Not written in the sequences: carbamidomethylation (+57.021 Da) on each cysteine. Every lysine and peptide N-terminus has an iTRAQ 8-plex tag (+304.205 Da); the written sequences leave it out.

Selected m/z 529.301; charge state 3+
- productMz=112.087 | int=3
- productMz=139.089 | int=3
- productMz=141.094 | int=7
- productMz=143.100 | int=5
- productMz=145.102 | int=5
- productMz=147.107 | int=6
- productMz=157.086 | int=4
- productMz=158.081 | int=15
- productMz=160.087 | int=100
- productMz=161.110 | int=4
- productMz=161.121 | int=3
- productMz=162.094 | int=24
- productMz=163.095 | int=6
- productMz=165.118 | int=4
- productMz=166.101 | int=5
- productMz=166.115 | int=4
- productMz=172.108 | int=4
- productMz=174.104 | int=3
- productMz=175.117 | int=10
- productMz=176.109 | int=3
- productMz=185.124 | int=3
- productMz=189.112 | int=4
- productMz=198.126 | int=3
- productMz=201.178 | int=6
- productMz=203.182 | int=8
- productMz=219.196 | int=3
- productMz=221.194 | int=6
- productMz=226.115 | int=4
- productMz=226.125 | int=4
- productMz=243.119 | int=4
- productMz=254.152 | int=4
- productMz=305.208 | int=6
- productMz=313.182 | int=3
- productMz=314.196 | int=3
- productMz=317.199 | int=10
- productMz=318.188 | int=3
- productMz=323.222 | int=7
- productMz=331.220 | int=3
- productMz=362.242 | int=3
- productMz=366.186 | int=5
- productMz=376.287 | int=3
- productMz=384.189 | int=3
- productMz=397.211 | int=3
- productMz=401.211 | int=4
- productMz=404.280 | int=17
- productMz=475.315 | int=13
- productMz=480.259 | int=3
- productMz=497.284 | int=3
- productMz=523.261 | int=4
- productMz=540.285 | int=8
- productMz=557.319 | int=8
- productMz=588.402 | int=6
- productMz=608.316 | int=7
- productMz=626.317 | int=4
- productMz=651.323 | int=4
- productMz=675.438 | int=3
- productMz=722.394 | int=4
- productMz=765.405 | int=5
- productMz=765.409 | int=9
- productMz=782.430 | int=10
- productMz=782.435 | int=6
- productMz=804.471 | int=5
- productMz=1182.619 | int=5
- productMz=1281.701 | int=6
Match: VALSEPQPERR, 0.99
PTMs: only the fixed ones
Theoretical neutral mass: 1584.8891 Da
Explained intensity: 25%
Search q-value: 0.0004
Peak labels: 112.087 R-NH3 immonium, 166.115 y2++, 175.117 y1, 314.196 y2-NH3, 331.220 y2, 376.287 a1, 404.280 b1, 475.315 b2, 540.285 y4-NH3, 557.319 y4, 588.402 b3, 608.316 int PQPER, 675.438 b4, 765.405 y6-NH3, 782.430 y6, 804.471 b5, 1182.619 y10

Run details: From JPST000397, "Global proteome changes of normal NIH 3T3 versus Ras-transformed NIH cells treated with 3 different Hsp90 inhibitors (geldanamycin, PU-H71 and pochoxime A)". The material is from Mus musculus. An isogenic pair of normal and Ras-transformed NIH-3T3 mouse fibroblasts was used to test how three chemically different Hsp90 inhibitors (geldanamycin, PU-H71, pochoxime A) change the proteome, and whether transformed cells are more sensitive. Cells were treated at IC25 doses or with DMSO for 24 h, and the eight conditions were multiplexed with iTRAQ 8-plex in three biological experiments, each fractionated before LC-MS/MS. Cell pellets after 24 h inhibitor or DMSO treatment; tryptic digestion, iTRAQ 8-plex labelling, peptide fractionation, LC-MS/MS on TripleTOF 5600, quantification with ProteinPilot. The sample: material: cultured fibroblast cells; time: 24 h treatment; medium: DMEM with 10% fetal bovine serum; mixed in run: normal NIH-3T3 and Ras-transformed NIH-3T3 cells treated with vehicle (DMSO), geldanamycin, PU-H71 or pochoxime A. The digest was prepared with trypsin. Tandem mass spectra were obtained on TripleTOF 5600.